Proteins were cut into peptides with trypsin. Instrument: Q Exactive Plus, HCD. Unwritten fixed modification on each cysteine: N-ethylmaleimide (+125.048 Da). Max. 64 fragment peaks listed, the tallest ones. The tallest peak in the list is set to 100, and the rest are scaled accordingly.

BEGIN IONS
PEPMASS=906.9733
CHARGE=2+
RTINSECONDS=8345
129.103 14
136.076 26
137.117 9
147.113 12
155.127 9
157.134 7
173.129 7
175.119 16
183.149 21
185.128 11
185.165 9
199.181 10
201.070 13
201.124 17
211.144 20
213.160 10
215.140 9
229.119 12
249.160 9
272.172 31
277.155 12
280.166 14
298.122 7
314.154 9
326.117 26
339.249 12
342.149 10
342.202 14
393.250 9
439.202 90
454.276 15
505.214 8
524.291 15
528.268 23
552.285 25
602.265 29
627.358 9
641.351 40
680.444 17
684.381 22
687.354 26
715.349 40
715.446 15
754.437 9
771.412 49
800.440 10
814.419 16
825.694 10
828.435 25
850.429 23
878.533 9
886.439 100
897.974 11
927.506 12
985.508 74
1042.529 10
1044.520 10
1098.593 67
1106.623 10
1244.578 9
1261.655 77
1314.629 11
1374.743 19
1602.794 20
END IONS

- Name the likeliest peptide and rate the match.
  LPCIYLVDSGGANLPR
Est. probability: 0.99

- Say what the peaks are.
  175.119 = y(1); 272.172 = y(2); 627.358 = y(6); 684.381 = y(7); 771.412 = y(8); 886.439 = y(9); 985.508 = y(10); 1098.593 = y(11); 1261.655 = y(12); 1374.743 = y(13); 1602.794 = y(14); 850.429 = y(15)²⁺; 211.144 = b(2); 439.202 = b(3); 552.285 = b(4); 715.349 = b(5); 828.435 = b(6); 927.506 = b(7); 1042.529 = b(8); 183.149 = a(2); 524.291 = a(4); 687.354 = a(5); 800.440 = a(6); 897.974 = precursor-H2O²⁺; 185.165 = internal LV-CO; 213.160 = internal LV; 249.160 = internal IY-CO; 277.155 = internal IY; 298.122 = internal PC-CO; 314.154 = internal CI-CO; 326.117 = internal PC; 342.149 = internal CI; 505.214 = internal CIY; 602.265 = internal PCIY; 814.419 = internal PCIYLV; 136.076 = immonium Y

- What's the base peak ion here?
  The peak at m/z 886.439 belongs to y(9), i.e. the last 9 residues (DSGGANLPR), charge 1+.

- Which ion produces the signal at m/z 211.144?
  The peak at m/z 211.144 belongs to b(2), i.e. the first 2 residues (LP), charge 1+.